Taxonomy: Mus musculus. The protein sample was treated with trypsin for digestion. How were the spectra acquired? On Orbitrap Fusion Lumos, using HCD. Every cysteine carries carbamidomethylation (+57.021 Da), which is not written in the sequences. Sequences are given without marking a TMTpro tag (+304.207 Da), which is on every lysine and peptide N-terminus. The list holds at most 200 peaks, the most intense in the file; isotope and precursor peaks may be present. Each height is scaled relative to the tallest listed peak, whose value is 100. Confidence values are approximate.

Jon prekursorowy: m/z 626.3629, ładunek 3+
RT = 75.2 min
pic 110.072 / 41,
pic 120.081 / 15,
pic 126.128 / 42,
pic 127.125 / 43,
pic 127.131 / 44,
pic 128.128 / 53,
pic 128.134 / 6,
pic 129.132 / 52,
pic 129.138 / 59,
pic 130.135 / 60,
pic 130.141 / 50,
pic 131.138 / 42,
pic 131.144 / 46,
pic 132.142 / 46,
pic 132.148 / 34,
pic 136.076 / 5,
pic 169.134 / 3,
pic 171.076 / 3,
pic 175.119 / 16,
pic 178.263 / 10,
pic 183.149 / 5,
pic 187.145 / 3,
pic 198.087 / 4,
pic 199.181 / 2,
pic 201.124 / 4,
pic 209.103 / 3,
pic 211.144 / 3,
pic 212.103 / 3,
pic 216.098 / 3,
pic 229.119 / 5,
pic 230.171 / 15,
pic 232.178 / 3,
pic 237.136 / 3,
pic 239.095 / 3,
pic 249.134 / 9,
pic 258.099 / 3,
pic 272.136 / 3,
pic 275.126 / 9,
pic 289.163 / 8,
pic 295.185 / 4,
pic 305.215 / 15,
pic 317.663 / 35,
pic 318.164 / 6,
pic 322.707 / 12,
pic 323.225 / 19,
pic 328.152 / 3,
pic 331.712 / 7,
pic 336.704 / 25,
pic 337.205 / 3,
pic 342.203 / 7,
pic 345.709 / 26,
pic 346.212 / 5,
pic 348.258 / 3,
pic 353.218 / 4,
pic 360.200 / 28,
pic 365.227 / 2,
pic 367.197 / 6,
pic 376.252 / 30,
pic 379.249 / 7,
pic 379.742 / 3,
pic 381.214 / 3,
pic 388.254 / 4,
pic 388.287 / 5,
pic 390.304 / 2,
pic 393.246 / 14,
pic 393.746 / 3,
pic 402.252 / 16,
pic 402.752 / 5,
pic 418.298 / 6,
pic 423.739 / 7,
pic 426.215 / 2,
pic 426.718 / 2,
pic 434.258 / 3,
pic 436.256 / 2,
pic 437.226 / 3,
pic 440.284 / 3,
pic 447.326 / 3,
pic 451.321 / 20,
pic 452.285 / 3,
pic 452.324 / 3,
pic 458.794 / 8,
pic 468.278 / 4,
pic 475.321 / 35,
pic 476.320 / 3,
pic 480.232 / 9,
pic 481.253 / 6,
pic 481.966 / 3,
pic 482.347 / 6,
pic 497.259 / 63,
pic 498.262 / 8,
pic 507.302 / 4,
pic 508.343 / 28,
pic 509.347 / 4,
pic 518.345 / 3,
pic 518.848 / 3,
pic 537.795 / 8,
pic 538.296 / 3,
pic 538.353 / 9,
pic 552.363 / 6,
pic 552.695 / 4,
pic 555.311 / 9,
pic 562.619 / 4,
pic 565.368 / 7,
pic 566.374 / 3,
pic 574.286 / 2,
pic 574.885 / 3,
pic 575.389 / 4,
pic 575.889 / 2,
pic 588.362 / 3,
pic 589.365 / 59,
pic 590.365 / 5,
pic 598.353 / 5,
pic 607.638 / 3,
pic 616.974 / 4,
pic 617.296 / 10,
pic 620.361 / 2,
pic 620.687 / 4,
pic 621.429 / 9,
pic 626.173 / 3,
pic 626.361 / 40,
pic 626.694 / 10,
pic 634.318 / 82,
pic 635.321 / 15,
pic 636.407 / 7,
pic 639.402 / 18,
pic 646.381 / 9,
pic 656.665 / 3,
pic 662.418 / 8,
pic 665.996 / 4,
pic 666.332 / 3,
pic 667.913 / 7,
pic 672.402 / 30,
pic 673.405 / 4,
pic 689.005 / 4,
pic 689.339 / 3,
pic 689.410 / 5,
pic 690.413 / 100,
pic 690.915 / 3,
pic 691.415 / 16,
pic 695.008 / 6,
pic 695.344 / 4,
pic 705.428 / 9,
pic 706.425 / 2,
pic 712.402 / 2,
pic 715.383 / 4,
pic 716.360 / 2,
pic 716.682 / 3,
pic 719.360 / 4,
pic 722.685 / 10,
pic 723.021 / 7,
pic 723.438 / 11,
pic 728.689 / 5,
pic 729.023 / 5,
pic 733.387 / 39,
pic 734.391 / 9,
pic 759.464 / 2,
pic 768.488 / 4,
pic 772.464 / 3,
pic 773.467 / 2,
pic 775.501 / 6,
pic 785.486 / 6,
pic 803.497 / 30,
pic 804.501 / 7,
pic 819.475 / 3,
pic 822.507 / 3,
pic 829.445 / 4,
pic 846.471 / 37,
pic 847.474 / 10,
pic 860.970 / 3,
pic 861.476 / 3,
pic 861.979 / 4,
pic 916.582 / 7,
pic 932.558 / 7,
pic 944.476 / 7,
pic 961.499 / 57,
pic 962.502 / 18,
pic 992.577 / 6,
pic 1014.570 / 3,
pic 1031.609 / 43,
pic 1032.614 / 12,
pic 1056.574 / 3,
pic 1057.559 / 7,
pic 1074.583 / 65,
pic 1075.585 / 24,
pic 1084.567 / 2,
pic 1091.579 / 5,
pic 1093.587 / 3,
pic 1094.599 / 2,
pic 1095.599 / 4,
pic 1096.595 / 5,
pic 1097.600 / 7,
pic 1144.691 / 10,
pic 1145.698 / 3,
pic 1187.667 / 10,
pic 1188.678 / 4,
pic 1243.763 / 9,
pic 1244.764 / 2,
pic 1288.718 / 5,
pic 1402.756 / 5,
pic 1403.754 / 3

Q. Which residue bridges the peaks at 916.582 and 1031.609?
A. Here the gap is 115.027, a match for aspartate (D) with its residue mass of 115.027.

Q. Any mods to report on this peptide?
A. No modifications to list.

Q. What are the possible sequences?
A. AVNTILDLVHHANR [0.99]

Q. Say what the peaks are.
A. 110.072 immonium H | 126.128 reporter | 127.125 reporter | 127.131 reporter | 128.128 reporter | 128.134 reporter | 129.132 reporter | 129.138 reporter | 130.135 reporter | 130.141 reporter | 131.138 reporter | 131.144 reporter | 132.142 reporter | 132.148 reporter | 175.119 y1 | 198.087 int. NT-18 | 201.124 int. LD-28 | 209.103 int. HA | 216.098 int. NT | 229.119 int. LD | 237.136 int. VH | 249.134 y4^2 | 272.136 y2-17 | 275.126 int. HH | 289.163 y2 | 305.215 whole tag | 317.663 y5^2 | 318.164 y5^2 13C | 342.203 int. ILD | 348.258 a1 | 360.200 y3 | 367.197 y6^2 | 376.252 b1 | 423.739 y7^2 | 447.326 a2 | 475.321 b2 | 476.320 b2 13C | 480.232 y4-17 | 481.253 y8^2 | 497.259 y4 | 498.262 y4 13C | 537.795 y9^2 | 538.296 y9^2 13C | 589.365 b3 | 590.365 b3 13C | 617.296 y5-17 | 620.361 p-18^3 | 620.687 p-17^3 | 626.361 p^3 | 626.694 p^3 13C | 634.318 y5 | 635.321 y5 13C | 662.418 a4 | 672.402 b4-18 | 673.405 b4-18 13C | 690.413 b4 | 691.415 b4 13C | 716.360 y6-17 | 733.387 y6 | 734.391 y6 13C | 775.501 a5 | 785.486 b5-18 | 803.497 b5 | 804.501 b5 13C | 829.445 y7-17 | 846.471 y7 | 847.474 y7 13C | 916.582 b6 | 944.476 y8-17 | 961.499 y8 | 962.502 y8 13C | 1031.609 b7 | 1032.614 b7 13C | 1056.574 y9-18 | 1057.559 y9-17 | 1074.583 y9 | 1075.585 y9 13C | 1144.691 b8 | 1145.698 b8 13C | 1187.667 y10 | 1188.678 y10 13C | 1243.763 b9 | 1244.764 b9 13C | 1288.718 y11 | 1402.756 y12 | 1403.754 y12 13C

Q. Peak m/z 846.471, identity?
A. The annotation at m/z 846.471 is y7, which stands for the last 7 residues (LVHHANR), charge 1+.

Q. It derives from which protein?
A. Probable cysteine--tRNA ligase, mitochondrial (Cars2, Q8BYM8), residues 404 to 417.

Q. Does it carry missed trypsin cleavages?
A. Zero missed sites.

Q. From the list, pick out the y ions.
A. y1, y2, y3, y4, y5, y6, y7, y8, y9, y10, y11 and y12.